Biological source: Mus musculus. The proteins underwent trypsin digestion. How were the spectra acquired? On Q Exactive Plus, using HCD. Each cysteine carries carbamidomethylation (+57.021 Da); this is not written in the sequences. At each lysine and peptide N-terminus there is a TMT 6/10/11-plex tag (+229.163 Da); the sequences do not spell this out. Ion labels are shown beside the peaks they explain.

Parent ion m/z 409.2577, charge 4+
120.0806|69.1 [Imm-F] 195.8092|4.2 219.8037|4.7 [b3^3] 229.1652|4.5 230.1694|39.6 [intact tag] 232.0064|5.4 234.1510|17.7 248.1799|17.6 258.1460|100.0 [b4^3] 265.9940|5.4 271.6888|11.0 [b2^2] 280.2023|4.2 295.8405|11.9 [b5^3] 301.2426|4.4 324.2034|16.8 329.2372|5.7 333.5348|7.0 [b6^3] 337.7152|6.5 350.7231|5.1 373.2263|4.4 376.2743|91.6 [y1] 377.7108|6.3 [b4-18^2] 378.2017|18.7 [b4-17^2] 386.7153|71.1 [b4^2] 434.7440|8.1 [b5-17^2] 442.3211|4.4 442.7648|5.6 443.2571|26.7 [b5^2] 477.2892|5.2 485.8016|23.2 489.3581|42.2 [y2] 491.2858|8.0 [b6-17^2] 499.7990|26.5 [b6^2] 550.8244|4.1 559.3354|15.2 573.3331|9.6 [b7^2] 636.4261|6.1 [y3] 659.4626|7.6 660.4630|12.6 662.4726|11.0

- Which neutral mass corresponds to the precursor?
  1633.002 Da, found by subtracting 1.00728 from the m/z and multiplying the difference by 4.

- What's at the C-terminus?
  Lysine, i.e. K.

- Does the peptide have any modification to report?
  No reportable modification.

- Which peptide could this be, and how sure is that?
  RRDDLLFLK
Match probability: 0.99
Next best: none found

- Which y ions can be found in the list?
  y1, y2 and y3.

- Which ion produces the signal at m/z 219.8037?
  m/z 219.8037, ion b3^3, the first 3 residues (RRD), charge 3+.

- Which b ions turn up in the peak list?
  b2, b3, b4, b5, b6 and b7.

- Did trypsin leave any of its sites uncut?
  Number missed: 2, directly after R1 and R2.